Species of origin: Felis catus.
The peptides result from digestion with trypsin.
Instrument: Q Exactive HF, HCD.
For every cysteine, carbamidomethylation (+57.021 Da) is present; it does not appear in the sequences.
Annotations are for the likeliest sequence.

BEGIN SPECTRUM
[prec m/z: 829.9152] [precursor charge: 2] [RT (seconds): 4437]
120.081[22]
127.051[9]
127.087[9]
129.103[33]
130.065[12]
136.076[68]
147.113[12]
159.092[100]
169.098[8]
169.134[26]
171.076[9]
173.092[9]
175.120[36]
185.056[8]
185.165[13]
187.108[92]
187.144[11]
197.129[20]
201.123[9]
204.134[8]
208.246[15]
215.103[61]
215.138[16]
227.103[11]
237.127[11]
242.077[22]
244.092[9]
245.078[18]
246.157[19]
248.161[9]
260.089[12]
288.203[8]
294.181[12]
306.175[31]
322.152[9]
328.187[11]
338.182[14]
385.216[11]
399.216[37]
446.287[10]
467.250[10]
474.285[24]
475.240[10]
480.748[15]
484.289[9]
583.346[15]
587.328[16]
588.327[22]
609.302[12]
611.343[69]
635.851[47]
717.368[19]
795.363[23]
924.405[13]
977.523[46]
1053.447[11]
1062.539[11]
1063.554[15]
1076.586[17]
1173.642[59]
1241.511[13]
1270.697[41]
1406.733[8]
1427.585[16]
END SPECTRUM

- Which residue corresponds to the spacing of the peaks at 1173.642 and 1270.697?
  Observed difference: 97.055. Matching residue: proline (P). Residue mass: 97.053.

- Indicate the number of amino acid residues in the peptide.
  Residue count: 14.

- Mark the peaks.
  175.120: y1+
338.182: y2+
475.240: y3+
588.327: y4+
717.368: y5+
977.523: y7+
1076.586: y8+
1173.642: y9+
587.328: y9++
1270.697: y10+
635.851: y10++
260.089: b3+
480.748: y7-NH3++
127.051: b2-H2O+
242.077: b3-H2O+
294.181: int. PPV
120.081: F immonium
136.076: Y immonium

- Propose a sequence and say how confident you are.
  GSDEPPVFLEIHYR
Match confidence: firm
Other candidates: -

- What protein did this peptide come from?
  Cytosol aminopeptidase (LAP3, A0ABI7ZES9), residues 272 to 285.

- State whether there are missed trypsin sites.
  The peptide contains none.